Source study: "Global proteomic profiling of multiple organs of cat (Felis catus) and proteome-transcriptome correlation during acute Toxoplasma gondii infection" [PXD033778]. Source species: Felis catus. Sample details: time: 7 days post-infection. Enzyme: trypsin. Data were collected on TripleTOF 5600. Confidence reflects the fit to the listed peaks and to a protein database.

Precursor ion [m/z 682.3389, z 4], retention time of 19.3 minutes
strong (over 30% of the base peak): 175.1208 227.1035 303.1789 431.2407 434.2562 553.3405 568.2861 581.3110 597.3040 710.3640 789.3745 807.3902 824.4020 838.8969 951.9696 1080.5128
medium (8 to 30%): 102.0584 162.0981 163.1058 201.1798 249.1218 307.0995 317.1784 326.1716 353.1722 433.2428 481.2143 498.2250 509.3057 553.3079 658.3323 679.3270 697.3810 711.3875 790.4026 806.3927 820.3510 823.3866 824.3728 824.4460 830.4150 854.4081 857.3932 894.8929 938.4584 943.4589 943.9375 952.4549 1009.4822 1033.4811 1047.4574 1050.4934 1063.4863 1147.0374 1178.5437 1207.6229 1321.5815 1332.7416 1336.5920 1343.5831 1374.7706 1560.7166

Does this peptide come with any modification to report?
Yes: an iTRAQ 8-plex tag on the N-terminus.

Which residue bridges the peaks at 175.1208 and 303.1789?
The difference is 128.0581, which corresponds to glutamine (Q), residue mass 128.0586.

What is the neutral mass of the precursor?
Neutral mass: 2725.326 Da; formula: (m/z − 1.00728) × 4.

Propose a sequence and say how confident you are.
(itraq8)-EFENPEVPREDQQQQHQQR (confidence 99%)

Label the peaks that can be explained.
{"y1": 175.12, "internal PE": 227.10, "y2": 303.18, "internal PEV": 326.17, "y3": 431.24, "b1": 434.26, "y4": 568.29, "y5-17": 679.33, "b3": 710.36, "y12^2+": 789.37, "b4-18": 806.39, "b4-17": 807.39, "b4": 824.40, "y13-17^2+": 830.42, "b13-17^2+": 943.46, "b13^2+": 951.97, "y7": 952.45, "b6-17": 1033.48, "b6": 1050.49, "y8-17": 1063.49, "y8": 1080.51, "y18^2+": 1147.04, "y9-17": 1178.54, "y12-17": 1560.72}

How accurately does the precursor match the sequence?
The computed m/z is 682.3351; the error is therefore +5.6 ppm.